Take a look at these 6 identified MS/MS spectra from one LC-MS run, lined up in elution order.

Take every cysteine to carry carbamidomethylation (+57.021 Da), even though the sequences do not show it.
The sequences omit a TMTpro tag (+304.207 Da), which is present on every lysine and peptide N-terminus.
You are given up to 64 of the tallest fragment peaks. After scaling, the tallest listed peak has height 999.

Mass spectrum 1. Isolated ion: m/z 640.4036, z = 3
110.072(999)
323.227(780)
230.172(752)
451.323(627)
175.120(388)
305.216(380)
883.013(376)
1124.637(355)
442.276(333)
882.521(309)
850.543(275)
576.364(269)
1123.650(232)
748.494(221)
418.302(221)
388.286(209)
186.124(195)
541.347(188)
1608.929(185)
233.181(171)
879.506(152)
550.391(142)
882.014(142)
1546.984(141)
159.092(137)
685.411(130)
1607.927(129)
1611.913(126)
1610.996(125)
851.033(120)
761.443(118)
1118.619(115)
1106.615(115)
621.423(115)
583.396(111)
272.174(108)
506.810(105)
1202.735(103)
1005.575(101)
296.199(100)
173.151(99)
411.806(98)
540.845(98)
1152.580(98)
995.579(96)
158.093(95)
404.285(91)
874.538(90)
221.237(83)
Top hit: KTNQAFAVK - good
Mods: only the fixed ones
Intensity explained: 16%
Interpreted peaks: 451.32: y(1); 305.22: cleaved tag; 576.36: b(5)++; 550.39: y(2); 685.41: b(7)++; 621.42: y(3); 540.85: b(4)++

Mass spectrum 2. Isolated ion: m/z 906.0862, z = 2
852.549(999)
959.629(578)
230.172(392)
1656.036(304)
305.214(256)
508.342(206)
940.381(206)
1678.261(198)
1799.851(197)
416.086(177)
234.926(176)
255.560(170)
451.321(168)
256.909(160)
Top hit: KDPQLLGK - good
Mods: only the fixed ones
Intensity explained: 53%
Interpreted peaks: 852.55: b(2); 959.63: y(6); 305.21: cleaved tag; 508.34: y(2); 451.32: y(1)

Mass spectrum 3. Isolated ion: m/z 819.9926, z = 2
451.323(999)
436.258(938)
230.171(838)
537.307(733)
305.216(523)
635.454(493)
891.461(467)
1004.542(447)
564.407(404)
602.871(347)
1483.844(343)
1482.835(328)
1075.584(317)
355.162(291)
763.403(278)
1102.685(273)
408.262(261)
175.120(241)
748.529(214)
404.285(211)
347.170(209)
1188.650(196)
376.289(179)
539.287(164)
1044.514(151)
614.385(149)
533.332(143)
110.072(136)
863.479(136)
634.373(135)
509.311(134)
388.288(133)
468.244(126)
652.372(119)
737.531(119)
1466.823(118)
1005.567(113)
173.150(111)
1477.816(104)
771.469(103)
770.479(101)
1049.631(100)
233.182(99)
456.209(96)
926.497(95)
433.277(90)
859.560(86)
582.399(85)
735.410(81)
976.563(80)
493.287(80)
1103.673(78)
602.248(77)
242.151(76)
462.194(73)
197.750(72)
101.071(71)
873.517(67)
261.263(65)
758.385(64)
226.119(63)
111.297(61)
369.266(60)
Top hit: MTPEQLAIK - firm
Mods: only the fixed ones
Intensity explained: 51%
Interpreted peaks: 451.32: y(1); 436.26: b(1); 537.31: b(2); 305.22: cleaved tag; 891.46: b(5); 1004.54: b(6); 564.41: y(2); 1075.58: b(7); 355.16: internal PEQ; 763.40: b(4); 1102.69: y(7); 408.26: a(1); 748.53: y(4); 539.29: internal PEQLA; 509.31: a(2); 652.37: internal PEQLAI; 456.21: internal TPEQ; 859.56: y(5)-NH3; 735.41: a(4); 242.15: internal QL; 101.07: Q immonium

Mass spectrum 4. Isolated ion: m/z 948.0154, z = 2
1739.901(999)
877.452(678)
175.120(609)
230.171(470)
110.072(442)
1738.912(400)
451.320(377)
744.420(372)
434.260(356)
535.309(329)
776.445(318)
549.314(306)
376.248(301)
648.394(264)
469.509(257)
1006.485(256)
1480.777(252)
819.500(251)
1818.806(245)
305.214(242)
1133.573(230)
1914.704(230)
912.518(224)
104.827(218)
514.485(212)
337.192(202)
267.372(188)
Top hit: ETLQLEGAAEAGFVR - firm
Mods: only the fixed ones
Intensity explained: 36%
Interpreted peaks: 877.45: y(9); 175.12: y(1); 434.26: b(1); 535.31: b(2); 776.45: b(4); 549.31: y(5); 648.39: b(3); 1006.49: y(10); 305.21: cleaved tag

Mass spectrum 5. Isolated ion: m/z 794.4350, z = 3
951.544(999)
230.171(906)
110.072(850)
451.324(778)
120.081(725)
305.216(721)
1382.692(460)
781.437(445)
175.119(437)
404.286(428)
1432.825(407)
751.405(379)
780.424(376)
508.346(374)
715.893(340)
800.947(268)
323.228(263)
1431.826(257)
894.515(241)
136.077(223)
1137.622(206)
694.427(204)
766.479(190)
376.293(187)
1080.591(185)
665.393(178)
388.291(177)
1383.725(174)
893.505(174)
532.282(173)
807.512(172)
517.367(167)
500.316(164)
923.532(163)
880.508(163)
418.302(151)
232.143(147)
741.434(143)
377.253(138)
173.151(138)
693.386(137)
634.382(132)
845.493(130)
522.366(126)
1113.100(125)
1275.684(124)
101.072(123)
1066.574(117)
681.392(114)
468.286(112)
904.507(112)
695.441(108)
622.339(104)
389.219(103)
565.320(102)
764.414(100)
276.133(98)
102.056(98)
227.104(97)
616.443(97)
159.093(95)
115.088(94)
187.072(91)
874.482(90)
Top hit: FKDMNADAVFAFQLR - good
Mods: only the fixed ones
Intensity explained: 38%
Interpreted peaks: 951.54: y(8); 120.08: F immonium; 305.22: cleaved tag; 1382.69: y(12); 781.44: y(6); 175.12: y(1); 751.41: b(8)++; 715.89: b(7)++; 800.95: b(9)++; 1137.62: y(10); 500.32: b(3)++; 880.51: y(7); 634.38: y(5); 101.07: Q immonium; 1066.57: y(9); 389.22: internal FQL; 764.41: y(6)-NH3; 874.48: b(10)++
Looks chimeric with: VFNDLWGK/2 at m/z 793.97, with 451.32: y(1); 508.35: y(2); 665.39: b(3); 694.43: y(3); 780.42: b(4); 807.51: y(4); 893.51: b(5)

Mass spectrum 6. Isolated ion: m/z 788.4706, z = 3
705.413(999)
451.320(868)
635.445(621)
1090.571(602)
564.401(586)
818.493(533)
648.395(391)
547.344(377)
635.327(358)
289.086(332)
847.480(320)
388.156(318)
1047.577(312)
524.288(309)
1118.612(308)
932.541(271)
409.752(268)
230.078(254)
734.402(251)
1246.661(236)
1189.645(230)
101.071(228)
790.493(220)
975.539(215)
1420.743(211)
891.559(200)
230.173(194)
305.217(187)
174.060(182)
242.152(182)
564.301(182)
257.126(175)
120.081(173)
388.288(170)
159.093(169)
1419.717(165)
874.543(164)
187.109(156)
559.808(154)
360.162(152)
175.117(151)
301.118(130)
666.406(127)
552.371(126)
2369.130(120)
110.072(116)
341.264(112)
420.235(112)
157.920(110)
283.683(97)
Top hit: EITGINDAQILQQALK - firm
Mods: only the fixed ones
Intensity explained: 51%
Interpreted peaks: 705.41: b(4); 451.32: y(1); 635.45: y(3); 564.40: y(2); 818.49: b(5); 648.40: b(3); 547.34: b(2); 1047.58: b(7); 1118.61: b(8); 932.54: b(6); 230.08: internal ND; 1246.66: b(9); 101.07: Q immonium; 891.56: y(5); 305.22: cleaved tag; 242.15: internal QI; 257.13: internal QQ; 874.54: y(5)-NH3

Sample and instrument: The biological source of the sample is Mus musculus. Recorded for this sample: material: medial prefrontal cortex. Proteins were subjected to digestion with trypsin. Instrument used: Orbitrap Fusion Lumos.